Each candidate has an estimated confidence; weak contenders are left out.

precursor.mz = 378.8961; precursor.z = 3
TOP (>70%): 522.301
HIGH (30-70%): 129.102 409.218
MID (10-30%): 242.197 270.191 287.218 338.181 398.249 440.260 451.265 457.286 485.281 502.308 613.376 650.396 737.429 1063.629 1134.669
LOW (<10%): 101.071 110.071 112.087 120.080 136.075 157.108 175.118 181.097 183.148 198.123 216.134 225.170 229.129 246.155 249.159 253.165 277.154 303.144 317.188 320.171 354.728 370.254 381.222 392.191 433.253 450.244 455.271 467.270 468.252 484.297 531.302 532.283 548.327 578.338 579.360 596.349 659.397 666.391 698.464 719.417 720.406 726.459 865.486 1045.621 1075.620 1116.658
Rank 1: RIQSKLYRA - 99%
Molecular formula: C50H87N17O13
Error: -0.4 ppm
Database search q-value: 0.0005
Source protein: U5 small nuclear ribonucleoprotein 200 kDa helicase (SNRNP200, O75643)
Position in protein: 483-491
Residues whose order the peaks leave open: R1-I2
Peaks accounted for: 101.071: imm(Q) | 112.087: imm(R-NH3) | 136.075: imm(Y) | 198.123: SK-H2O internal | 216.134: SK internal | 229.129: y2-NH3+ | 242.197: a2+ | 246.155: y2+ | 249.159: LY-CO internal | 253.165: b2-NH3+ | 270.191: b2+ | 277.154: LY internal | 317.188: y5-NH3++ | 320.171: YR internal | 354.728: b6-H2O++ | 370.254: a3+ | 381.222: b3-NH3+ | 392.191: y3-NH3+ | 398.249: b3+ | 409.218: y3+ | 433.253: LYR internal | 457.286: a4+ | 467.270: b4-H2O+ | 468.252: b4-NH3+ | 485.281: b4+ | 522.301: y4+ | 596.349: b5-NH3+ | 613.376: b5+ | 650.396: y5+ | 698.464: a6+ | 719.417: y6-H2O+ | 720.406: y6-NH3+ | 726.459: b6+ | 737.429: y6+ | 865.486: y7+ | 1045.621: b8+ | 1134.669: precursor+

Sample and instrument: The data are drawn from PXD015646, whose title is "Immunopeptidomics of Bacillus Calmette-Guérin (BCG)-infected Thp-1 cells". Sample conditions: organism: Homo sapiens infected with Mycobacterium bovis BCG; strain: THP-1; material: macrophage-like cells (PMA-differentiated); treatment: infection with BCG-GFP; extract: HLA class I-bound peptides (W6/32 immunoprecipitation); fraction: pooled even HPLC fractions. Sample preparation did not include digestion with a protease. The spectra were recorded on Orbitrap Fusion Lumos.